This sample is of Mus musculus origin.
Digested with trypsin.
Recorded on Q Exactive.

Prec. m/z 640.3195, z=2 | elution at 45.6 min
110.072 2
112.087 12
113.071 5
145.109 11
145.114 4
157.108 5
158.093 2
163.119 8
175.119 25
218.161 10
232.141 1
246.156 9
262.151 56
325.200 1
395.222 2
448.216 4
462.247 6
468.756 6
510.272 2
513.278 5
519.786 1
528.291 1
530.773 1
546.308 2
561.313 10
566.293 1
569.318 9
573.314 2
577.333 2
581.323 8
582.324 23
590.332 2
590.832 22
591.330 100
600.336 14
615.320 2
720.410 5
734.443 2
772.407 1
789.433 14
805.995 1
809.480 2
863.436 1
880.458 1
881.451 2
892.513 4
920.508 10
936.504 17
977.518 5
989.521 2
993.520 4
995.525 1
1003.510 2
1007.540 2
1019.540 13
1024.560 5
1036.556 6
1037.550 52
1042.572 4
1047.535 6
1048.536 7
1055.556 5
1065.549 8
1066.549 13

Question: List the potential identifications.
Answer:
  (+144.10)-TFS(+79.97)K(+144.10)GESR (confidence 99%)

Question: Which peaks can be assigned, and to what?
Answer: p-H3PO4^2+ at 591.330, y2 at 262.151, y1 at 175.119, y7-H3PO4 at 936.504, y6-H3PO4 at 789.433, R-NH3 immonium at 112.087, tag ion at 145.109, a1 at 218.161, b6-H3PO4 at 920.508, b1 at 246.156, y7-H3PO4^2+ at 468.756, b3-H3PO4 at 462.247, y5 at 720.410, y1-H2O at 157.108, y4 at 448.216, b7-H3PO4 at 1007.540, y6-H3PO4^2+ at 395.222, y1-NH3 at 158.093, b4-H3PO4 at 734.443